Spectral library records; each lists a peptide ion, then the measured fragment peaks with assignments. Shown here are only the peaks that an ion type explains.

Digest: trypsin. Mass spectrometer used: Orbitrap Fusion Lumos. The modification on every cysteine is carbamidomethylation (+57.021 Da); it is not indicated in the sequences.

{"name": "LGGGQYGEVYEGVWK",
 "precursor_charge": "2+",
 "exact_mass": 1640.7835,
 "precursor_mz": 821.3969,
 "data": {"101.071": [132, "Q immonium"], "115.050": [78, "int GG"], "129.102": [104, "y1-H2O"], "130.086": [80, "y1-NH3"], "136.076": [127, "Y immonium"], "143.117": [58, "a2"], "147.113": [179, "y1"], "159.092": [226, "W immonium"], "171.112": [171, "b2"], "172.071": [86, "int GGG"], "186.087": [240, "int GQ"], "187.071": [72, "int GE"], "228.134": [134, "b3"], "243.109": [172, "int GGQ"], "285.153": [94, "b4"], "286.138": [133, "int GEV"], "292.129": [146, "int QY"], "300.131": [269, "int GGGQ"], "316.164": [131, "y2-NH3"], "333.191": [782, "y2"], "350.133": [204, "int YGE"], "385.217": [70, "a5"], "396.187": [119, "b5-NH3"], "413.214": [119, "b5"], "432.260": [86, "y3"], "449.203": [168, "int YGEV"], "489.281": [503, "y4"], "618.325": [285, "y5"], "781.386": [531, "y6"], "880.454": [403, "y7"], "1009.497": [184, "y8"], "1048.503": [74, "y9-H2O"], "1066.517": [1000, "y9"], "1229.579": [580, "y10"], "1339.635": [68, "y11-H2O"]}}
Posterior probability: 0.99

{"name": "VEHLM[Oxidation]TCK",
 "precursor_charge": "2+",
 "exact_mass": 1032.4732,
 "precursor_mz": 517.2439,
 "data": {"110.071": [208, "H immonium"], "129.101": [163, "y1-H2O"], "147.112": [91, "y1"], "201.123": [278, "a2"], "307.141": [149, "y2"], "366.177": [288, "b3"], "408.188": [113, "y3"], "458.704": [133, "y7-H2O 2+"], "555.236": [118, "y4"], "668.310": [125, "y5"], "741.372": [172, "y6-CH4SO"], "805.369": [1000, "y6"]}}
Posterior probability: 0.99

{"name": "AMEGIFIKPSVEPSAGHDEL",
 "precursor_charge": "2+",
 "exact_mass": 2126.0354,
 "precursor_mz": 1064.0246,
 "data": {"110.071": [225, "H immonium"], "120.081": [91, "F immonium"], "175.090": [250, "a2"], "187.071": [69, "int EG"], "195.088": [105, "int GH"], "203.085": [246, "b2"], "233.165": [97, "int IF-CO"], "253.093": [152, "int HD"], "261.159": [76, "int IF"], "300.155": [118, "int EGI"], "310.115": [106, "int GHD"], "318.113": [133, "int MEG"], "318.181": [168, "int GIF"], "332.127": [109, "b3"], "389.148": [344, "b4"], "413.202": [150, "int PSVE"], "439.156": [67, "int GHDE"], "447.221": [80, "int EGIF"], "450.211": [123, "int PSAGH"], "474.237": [351, "a5"], "502.232": [236, "b5"], "513.230": [222, "y4"], "565.235": [291, "int PSAGHD"], "570.248": [189, "y5"], "621.304": [196, "a6"], "641.288": [154, "y6"], "649.301": [298, "b6"], "728.315": [68, "y7"], "734.388": [66, "a7"], "762.385": [81, "b7"], "807.363": [133, "y8-H2O"], "825.373": [1000, "y8"], "936.402": [133, "y9-H2O"], "954.412": [96, "y9"], "1140.516": [85, "y11"], "1219.559": [198, "y12-H2O"], "1237.567": [788, "y12"], "1302.665": [98, "b12"], "1347.653": [75, "y13-H2O"], "1365.665": [389, "y13"], "1625.818": [107, "y15"], "2127.031": [147, "parent"]}}
Posterior probability: 0.99

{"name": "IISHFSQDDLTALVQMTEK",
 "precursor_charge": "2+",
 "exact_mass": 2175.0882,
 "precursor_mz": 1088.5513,
 "data": {"110.071": [786, "H immonium"], "129.102": [267, "y1-H2O"], "130.086": [159, "y1-NH3"], "147.113": [382, "y1"], "197.103": [438, "int SH-CO"], "199.180": [298, "a2"], "225.098": [927, "int SH"], "228.133": [255, "int VQ"], "257.140": [239, "int HF-CO"], "258.144": [390, "y2-H2O"], "276.155": [296, "y2"], "285.134": [549, "int HF"], "338.183": [144, "int ISH"], "372.166": [582, "int SHF"], "377.202": [840, "y3"], "423.271": [734, "a4"], "433.255": [285, "b4-H2O"], "451.265": [689, "b4"], "485.251": [204, "int ISHF"], "508.243": [895, "y4"], "570.338": [572, "a5"], "598.332": [571, "b5"], "618.291": [374, "y5-H2O"], "619.278": [604, "y5-NH3"], "620.301": [409, "b11-H2O 2+"], "636.301": [1000, "y5"], "655.819": [350, "b12-H2O 2+"], "685.367": [192, "b6"], "735.372": [859, "y6"], "813.424": [166, "b7"], "848.455": [471, "y7"], "919.487": [416, "y8"], "928.452": [372, "b8"], "931.941": [243, "y16 2+"], "1020.541": [259, "y9"], "1043.477": [651, "b9"], "1133.623": [239, "y10"], "1156.562": [315, "b10"], "1239.598": [275, "b11-H2O"], "1248.659": [228, "y11"], "1257.610": [638, "b11"], "1328.654": [244, "b12"], "1363.678": [301, "y12"], "1441.725": [515, "b13"], "1540.799": [255, "b14"], "1578.771": [649, "y14"], "1725.829": [316, "y15"], "1844.889": [158, "y16-H2O"], "1949.942": [281, "y17"]}}
Posterior probability: 0.99